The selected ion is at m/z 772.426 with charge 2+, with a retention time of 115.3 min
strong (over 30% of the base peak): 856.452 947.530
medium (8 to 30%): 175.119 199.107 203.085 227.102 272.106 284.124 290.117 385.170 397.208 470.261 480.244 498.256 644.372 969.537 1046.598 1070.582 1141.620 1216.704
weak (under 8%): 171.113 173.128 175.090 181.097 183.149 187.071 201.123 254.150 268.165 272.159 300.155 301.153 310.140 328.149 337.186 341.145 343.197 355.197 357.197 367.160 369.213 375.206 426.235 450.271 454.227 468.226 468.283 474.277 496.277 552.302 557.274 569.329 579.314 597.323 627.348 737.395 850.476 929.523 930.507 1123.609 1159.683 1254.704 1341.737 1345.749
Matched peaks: [(175.119, "y1 +R"), (737.395, "y6"), (850.476, "y7 +L"), (947.530, "y8 +P"), (1046.598, "y9 +V"), (1159.683, "y10 +L"), (1216.704, "y11 +G"), (1345.749, "y12 +E"), (199.107, "b2 +TP"), (328.149, "b3 +E"), (385.170, "b4 +G"), (498.256, "b5 +L"), (597.323, "b6 +V"), (929.523, "y8-H2O"), (930.507, "y8-NH3"), (181.097, "b2-H2O"), (310.140, "b3-H2O"), (367.160, "b4-H2O"), (480.244, "b5-H2O"), (579.314, "b6-H2O"), (171.113, "a2"), (300.155, "a3"), (470.261, "a5"), (569.329, "a6"), (173.128, "int(LS-CO)"), (187.071, "int(EG)"), (201.123, "int(LS)"), (227.102, "int(PE)"), (284.124, "int(PEG)"), (397.208, "int(PEGL)"), (496.277, "int(PEGLV)")]
Peptide call: TPEGLVPLSNFITR, almost certain
Calculated mass: 1542.8406 Da | Bonds covered: 8 of 13 | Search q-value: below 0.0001 | Source protein: Transporter, AcrB/AcrD/AcrF family (SPO2332, Q5LR00) | Residues: 879-892 | Measured neutral mass: 1542.837 Da
Likely also present: MASLATLPDQLLDR/2 at m/z 772.41, with b2 203.085, b3 290.117, y5 644.372, y7 856.452, y8 969.537, y9 1070.582, y10 1141.620, y11 1254.704, y12 1341.737

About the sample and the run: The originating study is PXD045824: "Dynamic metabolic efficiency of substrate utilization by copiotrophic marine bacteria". Species in the dataset: Alteromonas macleodii and Ruegeria pomeroyi DSS-3. Sample conditions: strain: DSS-3; material: cells; medium: glucose + acetate. Protein cleavage by trypsin. The mass spectrometer was Orbitrap Fusion.